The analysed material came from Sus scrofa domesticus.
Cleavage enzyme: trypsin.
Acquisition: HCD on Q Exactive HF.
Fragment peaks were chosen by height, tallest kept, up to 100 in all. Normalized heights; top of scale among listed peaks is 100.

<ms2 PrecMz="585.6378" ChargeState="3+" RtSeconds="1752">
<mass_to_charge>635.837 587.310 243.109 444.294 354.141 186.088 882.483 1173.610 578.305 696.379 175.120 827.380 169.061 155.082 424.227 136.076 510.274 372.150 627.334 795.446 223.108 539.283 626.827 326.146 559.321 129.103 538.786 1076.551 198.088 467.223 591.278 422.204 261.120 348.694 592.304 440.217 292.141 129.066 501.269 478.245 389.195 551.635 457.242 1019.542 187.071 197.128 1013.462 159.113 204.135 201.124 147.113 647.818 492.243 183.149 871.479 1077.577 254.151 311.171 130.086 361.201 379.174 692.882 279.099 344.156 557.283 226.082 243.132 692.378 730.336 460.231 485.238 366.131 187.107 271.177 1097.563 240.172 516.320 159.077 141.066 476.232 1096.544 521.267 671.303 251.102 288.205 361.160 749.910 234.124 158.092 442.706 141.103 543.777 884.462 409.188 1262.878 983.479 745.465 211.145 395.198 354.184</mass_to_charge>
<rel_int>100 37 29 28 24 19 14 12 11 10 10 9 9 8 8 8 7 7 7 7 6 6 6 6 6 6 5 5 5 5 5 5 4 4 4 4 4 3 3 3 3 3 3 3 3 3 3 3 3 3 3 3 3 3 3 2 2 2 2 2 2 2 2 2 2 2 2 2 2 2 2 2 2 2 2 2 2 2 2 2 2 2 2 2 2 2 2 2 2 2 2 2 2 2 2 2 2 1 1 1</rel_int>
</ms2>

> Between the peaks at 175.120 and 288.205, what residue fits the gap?
That is a gap of 113.085, so it matches leucine or isoleucine (L/I) (residue mass 113.084).

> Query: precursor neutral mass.
1753.892 Da, i.e. (m/z − 1.00728) × 3.

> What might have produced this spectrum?
EGGQLPPGHSVHDGVLR - secure, 99%

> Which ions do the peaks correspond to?
635.837  y12^2
587.310  y11^2
243.109  internal GGQ
444.294  y4
354.141  b4-18
186.088  internal GQ
882.483  y8
1173.610  y11
578.305  y11-18^2
696.379  y6
175.120  y1
169.061  b2-18
155.082  internal PG
510.274  y9^2
372.150  b4
627.334  y12-18^2 iso1
795.446  y7
539.283  y10^2 iso1
626.827  y12-18^2
559.321  y5
538.786  y10^2
1076.551  y10
467.223  b5-18
348.694  y6^2
292.141  internal PGH
501.269  y9-18^2
478.245  internal PGHSV
389.195  internal PPGH
457.242  a5
1019.542  y9
187.071  b2
159.113  internal SV-28
183.149  internal LP-28
379.174  internal PGHS
692.882  y13^2 iso1
344.156  a4
226.082  b3-18
692.378  y13^2
485.238  b5
187.107  internal SV
271.177  y2-17
159.077  a2
521.267  b11-18^2
288.205  y2
158.092  y1-17
211.145  internal LP

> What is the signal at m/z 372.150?
At m/z 372.150: b4, corresponding to the first 4 residues (EGGQ), charge 1+.

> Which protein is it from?
Basement membrane-specific heparan sulfate proteoglycan core protein (A0A481BCW8), residues 3448 to 3464 (shared; other genes: 12).